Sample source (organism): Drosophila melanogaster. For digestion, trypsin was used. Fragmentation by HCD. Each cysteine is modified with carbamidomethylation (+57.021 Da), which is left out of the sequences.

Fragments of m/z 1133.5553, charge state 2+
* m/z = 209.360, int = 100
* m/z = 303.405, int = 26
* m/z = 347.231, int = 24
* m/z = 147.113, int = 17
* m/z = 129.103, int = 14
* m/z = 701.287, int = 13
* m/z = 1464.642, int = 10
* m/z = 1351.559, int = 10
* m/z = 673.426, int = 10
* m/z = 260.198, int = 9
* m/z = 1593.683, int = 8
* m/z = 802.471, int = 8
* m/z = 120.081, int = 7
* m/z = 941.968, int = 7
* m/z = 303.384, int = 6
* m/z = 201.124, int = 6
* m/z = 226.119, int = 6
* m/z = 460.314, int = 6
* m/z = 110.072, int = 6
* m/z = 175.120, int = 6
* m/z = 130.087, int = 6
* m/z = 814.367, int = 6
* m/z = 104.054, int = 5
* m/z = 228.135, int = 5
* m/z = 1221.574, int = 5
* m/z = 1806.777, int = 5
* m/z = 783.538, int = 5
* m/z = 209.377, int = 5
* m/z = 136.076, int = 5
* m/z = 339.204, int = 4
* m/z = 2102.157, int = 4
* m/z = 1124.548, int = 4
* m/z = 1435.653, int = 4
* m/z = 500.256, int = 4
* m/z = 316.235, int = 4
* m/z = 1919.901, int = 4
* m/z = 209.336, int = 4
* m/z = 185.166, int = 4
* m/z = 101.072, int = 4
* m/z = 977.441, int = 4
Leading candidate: [Formyl]-TREGNDLYNEMIEGGVISLK (tentative)
Peaks accounted for:
  147.113 y1 +K
  260.198 y2 +L
  347.231 y3 +S
  460.314 y4 +I
  673.426 y7 +GGV
  802.471 y8 +E
  701.287 b6
  814.367 b7 +L
  977.441 b8 +Y
  1351.559 b11 +NEM
  1464.642 b12 +I
  1593.683 b13 +E
  1806.777 b16 +GGV
  1919.901 b17 +I
  129.103 y1-H2O
  130.087 y1-NH3
  1124.548 precursor-H2O²⁺
  104.054 imm(M)
  136.076 imm(Y)